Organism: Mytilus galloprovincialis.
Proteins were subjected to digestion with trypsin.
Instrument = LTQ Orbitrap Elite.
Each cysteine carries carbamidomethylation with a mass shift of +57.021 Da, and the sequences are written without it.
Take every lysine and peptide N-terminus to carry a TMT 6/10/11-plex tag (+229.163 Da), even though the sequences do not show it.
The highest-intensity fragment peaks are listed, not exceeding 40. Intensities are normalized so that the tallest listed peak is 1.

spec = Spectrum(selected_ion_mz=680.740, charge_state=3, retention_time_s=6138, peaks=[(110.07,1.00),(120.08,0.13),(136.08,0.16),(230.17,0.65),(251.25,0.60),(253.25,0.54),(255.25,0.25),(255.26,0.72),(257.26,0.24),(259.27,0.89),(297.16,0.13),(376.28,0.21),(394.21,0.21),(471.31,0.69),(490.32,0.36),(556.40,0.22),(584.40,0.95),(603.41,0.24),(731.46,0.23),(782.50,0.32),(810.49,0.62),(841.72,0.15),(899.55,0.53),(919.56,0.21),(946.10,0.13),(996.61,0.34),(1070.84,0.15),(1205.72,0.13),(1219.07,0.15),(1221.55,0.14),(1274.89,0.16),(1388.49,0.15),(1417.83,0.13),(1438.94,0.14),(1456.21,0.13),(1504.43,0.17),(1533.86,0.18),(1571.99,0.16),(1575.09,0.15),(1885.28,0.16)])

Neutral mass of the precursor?
The neutral mass is 2039.198 Da, from (m/z − 1.00728) × 3.

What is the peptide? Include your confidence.
- IQLPEHPPPAQINK - 99%

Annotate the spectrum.
imm(H) 110.07 | intact tag 230.17 | internal PAQ 297.16 | y1 376.28 | internal PPAQ 394.21 | b2 471.31 | y2 490.32 | a3 556.40 | b3 584.40 | y3 603.41 | y4 731.46 | a5 782.50 | b5 810.49 | y6 899.55 | y7 996.61 | b12-NH3 1533.86

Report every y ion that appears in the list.
y1, y2, y3, y4, y6 and y7.

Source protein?
Serine/threonine-protein phosphatase 2A regulatory subunit B (MGAL_10B068260, A0A8B6EUJ4), residues 314 to 327.

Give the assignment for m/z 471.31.
That peak, m/z 471.31, is b2: the first 2 residues (IQ), charge 1+.